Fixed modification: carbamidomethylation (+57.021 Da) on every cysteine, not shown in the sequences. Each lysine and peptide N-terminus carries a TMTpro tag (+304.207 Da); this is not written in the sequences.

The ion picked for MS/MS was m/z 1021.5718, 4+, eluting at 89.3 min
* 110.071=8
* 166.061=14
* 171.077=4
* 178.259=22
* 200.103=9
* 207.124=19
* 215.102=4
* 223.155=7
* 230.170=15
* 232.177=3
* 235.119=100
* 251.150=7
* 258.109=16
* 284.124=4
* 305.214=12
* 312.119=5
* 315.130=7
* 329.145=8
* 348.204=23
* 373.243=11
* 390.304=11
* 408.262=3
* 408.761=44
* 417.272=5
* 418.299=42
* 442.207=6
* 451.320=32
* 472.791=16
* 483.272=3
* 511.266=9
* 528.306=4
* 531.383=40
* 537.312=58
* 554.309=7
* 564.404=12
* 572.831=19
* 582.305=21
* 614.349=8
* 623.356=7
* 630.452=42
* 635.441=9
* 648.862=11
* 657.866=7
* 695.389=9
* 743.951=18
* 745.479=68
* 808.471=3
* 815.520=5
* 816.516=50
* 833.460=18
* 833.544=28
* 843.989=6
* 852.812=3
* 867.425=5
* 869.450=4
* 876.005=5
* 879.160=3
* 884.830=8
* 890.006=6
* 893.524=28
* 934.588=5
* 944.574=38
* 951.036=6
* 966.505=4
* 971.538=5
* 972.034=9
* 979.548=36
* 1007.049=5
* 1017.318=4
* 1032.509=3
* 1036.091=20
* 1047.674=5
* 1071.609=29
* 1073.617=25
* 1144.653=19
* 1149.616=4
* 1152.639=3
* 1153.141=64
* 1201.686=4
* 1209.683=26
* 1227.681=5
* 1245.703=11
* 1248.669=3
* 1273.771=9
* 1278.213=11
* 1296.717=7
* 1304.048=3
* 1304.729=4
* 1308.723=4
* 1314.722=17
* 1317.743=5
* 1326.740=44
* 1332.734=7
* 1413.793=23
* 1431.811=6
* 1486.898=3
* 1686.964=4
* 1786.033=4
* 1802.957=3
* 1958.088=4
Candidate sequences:
- IIVDAQEATSVPHIYAIGDVAEGRPELTPTAIK [firm]
Mods: only the fixed ones
Molecular formula: C171[13C]14H302N42[15N]4O56
Precursor mass error: +0.8 ppm
Backbone bonds with an ion: 29 of 32
Taxon: Mus musculus
What each peak is: int PH = 235.119, b4 = 745.479, y19^2 = 1153.141, b5 = 816.516, y5-17^2 = 408.761, y22^2 = 1326.740, b3 = 630.452, b1 = 418.299, b2 = 531.383, b6 = 944.574, y16^2 = 979.548, y1 = 451.320, y18^2 = 1071.609, y14^2 = 893.524, y5 = 833.544, y20^2 = 1209.683, b7 = 1073.617, b11-18 = 1413.793, int PHI = 348.204, int PHIYA = 582.305, y17^2 = 1036.091, int PH-28 = 207.124, b8 = 1144.653, y11^2 = 743.951, b13^2 = 833.460, b10-18 = 1314.722, int QE = 258.109, tag ion = 305.214, y2 = 564.404, b9 = 1245.703, a1 = 390.304, y21^2 = 1278.213, int PHIY = 511.266, y9 = 1273.771, b15^2 M+1 = 972.034, int PHIYAI = 695.389, y3 = 635.441, int AQ = 200.103, y22^3 = 884.830, Imm-H = 110.071, int AQE = 329.145, b10 = 1332.734, int HI-28 = 223.155, int DAQ = 315.130, int HI = 251.150, y15^2 = 951.036, y13^2 = 843.989, b14^2 = 890.006, b11 = 1431.811, b16^2 = 1007.049, y6 = 934.588, y22-18^2 = 1317.743, y7 = 1047.674, b15^2 = 971.538, y5^2 = 417.272, b9-18 = 1227.681, y13 = 1686.964, y16 = 1958.088, int VD = 215.102, precursor-17^4 = 1017.318, y14 = 1786.033, b19^2 = 1149.616, y11 = 1486.898, y12^2 = 808.471

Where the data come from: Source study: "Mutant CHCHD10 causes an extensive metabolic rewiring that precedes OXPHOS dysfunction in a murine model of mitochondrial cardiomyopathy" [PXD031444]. Source species: Mus musculus. The sample: material: heart. Enzyme: trypsin. Which instrument and fragmentation? Orbitrap Fusion Lumos and HCD.